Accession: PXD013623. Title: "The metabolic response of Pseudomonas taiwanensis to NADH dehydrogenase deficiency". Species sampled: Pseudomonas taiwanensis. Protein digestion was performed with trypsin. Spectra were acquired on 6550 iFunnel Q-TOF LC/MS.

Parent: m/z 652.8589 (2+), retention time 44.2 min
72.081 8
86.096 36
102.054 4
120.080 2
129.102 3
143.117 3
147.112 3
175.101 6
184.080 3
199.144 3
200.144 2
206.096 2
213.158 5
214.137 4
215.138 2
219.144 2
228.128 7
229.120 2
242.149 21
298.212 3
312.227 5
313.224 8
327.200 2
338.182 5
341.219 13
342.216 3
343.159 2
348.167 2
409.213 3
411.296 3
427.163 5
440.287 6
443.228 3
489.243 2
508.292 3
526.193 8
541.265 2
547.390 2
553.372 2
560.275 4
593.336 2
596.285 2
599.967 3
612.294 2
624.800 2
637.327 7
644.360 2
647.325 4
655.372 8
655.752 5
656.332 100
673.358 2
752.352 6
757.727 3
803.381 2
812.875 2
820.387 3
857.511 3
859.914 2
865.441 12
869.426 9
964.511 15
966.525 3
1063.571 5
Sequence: GAIVVLDEVAYR (prob. 0.99)
Modifications: none; Protein: Class I SAM-dependent methyltransferase (HU747_17670, A0ABR6VAK0); Organism: Pseudomonas taiwanensis; Stretches of unproven order: G1-I3, Y11-R12
Explained peaks:
  72.081 V immonium
  86.096 L/I immonium
  102.054 E immonium
  242.149 b3
  312.227 internal-IVV
  313.224 a4
  338.182 y2
  341.219 b4
  409.213 y3
  440.287 b5
  508.292 y4
  553.372 b6
  637.327 y5
  644.360 prec-NH3++
  752.352 y6
  865.441 y7
  964.511 y8
  1063.571 y9